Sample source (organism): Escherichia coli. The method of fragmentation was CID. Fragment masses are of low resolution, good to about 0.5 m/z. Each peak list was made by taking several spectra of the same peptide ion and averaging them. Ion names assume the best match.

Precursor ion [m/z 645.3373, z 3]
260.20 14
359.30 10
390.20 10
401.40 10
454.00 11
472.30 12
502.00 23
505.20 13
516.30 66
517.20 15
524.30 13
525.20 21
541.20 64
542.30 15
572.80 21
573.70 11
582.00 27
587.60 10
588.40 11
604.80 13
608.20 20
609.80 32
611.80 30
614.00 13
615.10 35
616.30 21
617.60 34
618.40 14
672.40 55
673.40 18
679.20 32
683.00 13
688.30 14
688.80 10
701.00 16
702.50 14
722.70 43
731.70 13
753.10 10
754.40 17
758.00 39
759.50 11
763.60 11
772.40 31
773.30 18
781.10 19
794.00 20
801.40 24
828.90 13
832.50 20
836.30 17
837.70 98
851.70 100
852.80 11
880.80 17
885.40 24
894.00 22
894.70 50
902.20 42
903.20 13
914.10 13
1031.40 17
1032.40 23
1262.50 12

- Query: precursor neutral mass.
  The calculation (m/z − 1.00728) × 3 returns 1932.990 Da.

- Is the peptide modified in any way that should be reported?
  Yes, the following: oxidation on M11.

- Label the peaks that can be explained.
  260.20 y2, 672.40 y6, 801.40 y7, 401.40 y7++, 525.20 y9++, 582.00 y10++, 617.60 y11++, 731.70 y14++, 472.30 b5, 1032.40 b11, 1262.50 b13, 837.70 b17++, 894.70 b18++, 524.30 y5-NH3, 794.00 y16-H2O++, 828.90 b17-H2O++, 541.20 y5 or b6-H2O, 688.30 y13++ or b14-H2O++, 772.40 b9 or b16-H2O++, 673.40 y6 M+1

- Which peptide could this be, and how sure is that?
  1. ITDAASAAALM(ox)TEMPAIIK - 99%

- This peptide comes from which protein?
  Protein YffB (yffB, P24178), residues 73 to 91.

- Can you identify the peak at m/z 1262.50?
  m/z 1262.50 represents b13, namely the first 13 residues (ITDAASAAALMTE), charge 1+.

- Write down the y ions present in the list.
  y2, y6, y7, y9, y10, y11 and y14.